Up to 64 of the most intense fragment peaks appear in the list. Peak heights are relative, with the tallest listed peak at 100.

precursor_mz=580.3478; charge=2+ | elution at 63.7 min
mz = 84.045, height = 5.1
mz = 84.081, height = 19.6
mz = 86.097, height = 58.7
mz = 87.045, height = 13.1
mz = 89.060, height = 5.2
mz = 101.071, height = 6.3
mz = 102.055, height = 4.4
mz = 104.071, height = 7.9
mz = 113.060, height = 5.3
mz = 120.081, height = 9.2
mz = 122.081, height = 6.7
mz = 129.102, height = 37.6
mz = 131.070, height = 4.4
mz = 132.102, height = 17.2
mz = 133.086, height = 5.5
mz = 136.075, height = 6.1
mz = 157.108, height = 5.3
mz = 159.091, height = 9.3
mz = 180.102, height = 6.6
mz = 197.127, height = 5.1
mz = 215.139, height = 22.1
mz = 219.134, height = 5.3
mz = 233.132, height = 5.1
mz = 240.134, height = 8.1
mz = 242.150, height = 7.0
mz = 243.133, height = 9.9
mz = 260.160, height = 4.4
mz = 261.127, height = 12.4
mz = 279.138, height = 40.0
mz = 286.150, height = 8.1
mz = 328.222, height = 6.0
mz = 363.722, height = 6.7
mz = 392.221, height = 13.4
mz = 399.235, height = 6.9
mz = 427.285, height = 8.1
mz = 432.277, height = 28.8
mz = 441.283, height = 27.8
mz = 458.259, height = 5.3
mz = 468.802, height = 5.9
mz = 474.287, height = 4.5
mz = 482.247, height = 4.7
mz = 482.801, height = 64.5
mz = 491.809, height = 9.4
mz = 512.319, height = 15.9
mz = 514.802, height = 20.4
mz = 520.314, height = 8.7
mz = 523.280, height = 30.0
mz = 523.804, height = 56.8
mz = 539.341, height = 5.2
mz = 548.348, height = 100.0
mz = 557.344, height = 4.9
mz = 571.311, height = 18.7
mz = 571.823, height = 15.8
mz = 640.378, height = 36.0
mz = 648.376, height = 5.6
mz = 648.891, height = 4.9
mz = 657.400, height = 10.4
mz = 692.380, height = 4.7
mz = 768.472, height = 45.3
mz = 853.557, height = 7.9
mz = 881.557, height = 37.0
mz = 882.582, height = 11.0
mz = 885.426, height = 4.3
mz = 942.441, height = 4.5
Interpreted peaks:
mz,ion
132.102,y1
279.138,y2
392.221,y3
520.314,y4
648.376,y5
286.150,b2
399.235,b3
512.319,b4
640.378,b5
768.472,b6
881.557,b7
441.283,b7^2
514.802,b8^2
215.139,y2-CH4SO
261.127,y2-H2O
328.222,y3-CH4SO
432.277,b7-H2O^2
853.557,a7
548.348,prec-CH4SO^2
84.045,immonium E-H2O
84.081,immonium K-NH3
86.097,immonium L/I
101.071,immonium Q
102.055,immonium E
Potential peptides:
1) REIIQKLM[Oxidation]L, very strong
Mods: oxidation on M8
Formula: C51H94N14O14S
Precursor mass error: +1.4 ppm
Matched intensity: 55%
Cleavages seen: 7 of 8
From protein: Plastin-3 (PLS3, P13797)
Residues: 54-62
Neutral mass: 1158.681 Da
Order not shown by the fragments: R1-E2

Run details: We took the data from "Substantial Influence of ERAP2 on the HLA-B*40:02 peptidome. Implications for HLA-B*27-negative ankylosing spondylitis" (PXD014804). The sample material stems from Homo sapiens. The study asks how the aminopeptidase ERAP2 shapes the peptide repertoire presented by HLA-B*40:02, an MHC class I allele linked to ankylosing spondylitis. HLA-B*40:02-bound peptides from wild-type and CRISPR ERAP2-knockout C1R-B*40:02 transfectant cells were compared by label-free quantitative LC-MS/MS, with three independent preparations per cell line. Experimental condition: strain: HMy2.C1R transfected with HLA-B*40:02; material: B lymphoblastoid cells; extract: HLA class I-bound peptides (W6/32 immunoaffinity, acid elution). Undigested sample; no protease applied. Which instrument and fragmentation? Q Exactive and HCD.